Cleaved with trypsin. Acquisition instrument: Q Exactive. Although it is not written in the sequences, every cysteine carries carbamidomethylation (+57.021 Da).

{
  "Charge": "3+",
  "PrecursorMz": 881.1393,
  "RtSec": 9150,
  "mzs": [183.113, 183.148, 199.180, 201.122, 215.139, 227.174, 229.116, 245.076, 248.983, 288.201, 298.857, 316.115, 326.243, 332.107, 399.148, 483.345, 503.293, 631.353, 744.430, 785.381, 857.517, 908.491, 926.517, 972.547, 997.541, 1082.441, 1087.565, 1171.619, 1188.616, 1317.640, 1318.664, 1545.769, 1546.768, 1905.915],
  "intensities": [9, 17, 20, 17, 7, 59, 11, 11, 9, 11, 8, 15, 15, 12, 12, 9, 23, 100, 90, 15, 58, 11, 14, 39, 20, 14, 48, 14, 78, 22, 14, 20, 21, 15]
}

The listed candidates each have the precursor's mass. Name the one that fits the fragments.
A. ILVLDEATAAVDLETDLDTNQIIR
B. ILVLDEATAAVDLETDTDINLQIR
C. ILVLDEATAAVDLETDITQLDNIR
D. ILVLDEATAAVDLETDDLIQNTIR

D fits best.

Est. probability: 99%
Labelled peaks:
288.201  y2
503.293  y4
631.353  y5
744.430  y6
857.517  y7
972.547  y8
1087.565  y9
1188.616  y10
1317.640  y11
1545.769  y13
227.174  b2
326.243  b3
926.517  b9
997.541  b10
908.491  b9-18
199.180  a2
201.122  internal-LD-28
215.139  internal-TI
229.116  internal-LD
245.076  internal-DE
316.115  internal-DEA
332.107  internal-TDD
1546.768  y13 isotope